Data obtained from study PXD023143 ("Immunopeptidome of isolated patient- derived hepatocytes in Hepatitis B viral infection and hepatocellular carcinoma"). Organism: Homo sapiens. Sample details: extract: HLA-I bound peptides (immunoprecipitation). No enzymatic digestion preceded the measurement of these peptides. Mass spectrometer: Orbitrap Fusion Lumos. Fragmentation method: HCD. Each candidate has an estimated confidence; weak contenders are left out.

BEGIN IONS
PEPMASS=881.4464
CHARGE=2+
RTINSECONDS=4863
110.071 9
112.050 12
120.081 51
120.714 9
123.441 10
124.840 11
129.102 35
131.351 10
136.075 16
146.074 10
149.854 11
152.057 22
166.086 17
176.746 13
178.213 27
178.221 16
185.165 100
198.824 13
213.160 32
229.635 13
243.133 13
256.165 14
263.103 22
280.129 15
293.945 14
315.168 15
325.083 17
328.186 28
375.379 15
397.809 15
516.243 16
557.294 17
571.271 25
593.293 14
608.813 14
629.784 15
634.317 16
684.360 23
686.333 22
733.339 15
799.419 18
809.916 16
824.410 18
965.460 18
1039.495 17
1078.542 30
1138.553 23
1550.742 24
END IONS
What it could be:
1. VIDENILKEEGIENF (prob. 0.99)
Chemical formula: C78H124N18O28
Calculated mass: 1760.8832 Da
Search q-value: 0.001
Species: Homo sapiens
Precursor neutral mass: 1760.878 Da
Residues the ladder does not order: V1-I2, E4-N5, K8-E13
Peak assignments:
ion	m/z
y1 +F	166.086
y2 +N	280.129
y8	965.460
y9 +L	1078.542
b2 +VI	213.160
b3 +D	328.186
b5 +EN	571.271
b6 +I	684.360
y2-NH3	263.103
a2	185.165
F immonium	120.081